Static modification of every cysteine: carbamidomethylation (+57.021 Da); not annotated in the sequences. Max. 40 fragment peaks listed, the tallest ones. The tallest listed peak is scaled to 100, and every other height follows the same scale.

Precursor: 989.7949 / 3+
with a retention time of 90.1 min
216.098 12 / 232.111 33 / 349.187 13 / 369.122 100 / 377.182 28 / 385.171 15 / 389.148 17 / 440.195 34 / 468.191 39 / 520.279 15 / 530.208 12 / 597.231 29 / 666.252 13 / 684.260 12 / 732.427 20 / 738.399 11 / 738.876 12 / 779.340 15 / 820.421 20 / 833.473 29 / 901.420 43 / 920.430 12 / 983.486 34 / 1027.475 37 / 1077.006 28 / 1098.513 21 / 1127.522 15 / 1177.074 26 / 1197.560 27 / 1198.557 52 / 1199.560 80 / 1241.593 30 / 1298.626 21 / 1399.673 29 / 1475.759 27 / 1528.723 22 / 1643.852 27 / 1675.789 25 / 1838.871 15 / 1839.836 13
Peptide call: EPCVESLVSQYFQ[Deamidated]TVTDYGKDLMEK (98%)
PTMs: deamidation on Q13 | Precursor error: +2.1 ppm | Backbone bonds with an ion: 14 of 24 | From protein: Apolipoprotein A-II (APOA2, P02652) | Neutral mass: 2966.363 Da | Residues the ladder does not order: E1-V4, S6-L7, S9-Q10, G19-D21, L22-K25
Fragment matches: 369.122 b3-H2O, 1199.560 y10, 468.191 b4-H2O, 1027.475 y17^2+, 983.486 y8, 1241.593 y21^2+, 1399.673 y12, 597.231 b5-H2O, 1077.006 y18^2+, 1177.074 y20^2+, 1675.789 y14, 1528.723 y13, 1298.626 y11, 1098.513 y9, 820.421 y7, 389.148 internal CVE, 520.279 y4, 1838.871 y15, 349.187 internal YGK, 684.260 b6-H2O, 216.098 internal SQ

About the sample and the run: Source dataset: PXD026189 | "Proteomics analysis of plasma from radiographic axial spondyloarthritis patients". Sample: Homo sapiens. Conditions of this sample: material: depleted plasma; treatment: adalimumab; clinical group: axial spondyloarthritis, responder. Proteins were cut into peptides with trypsin. The mass spectrometer used for acquisition was Q Exactive HF.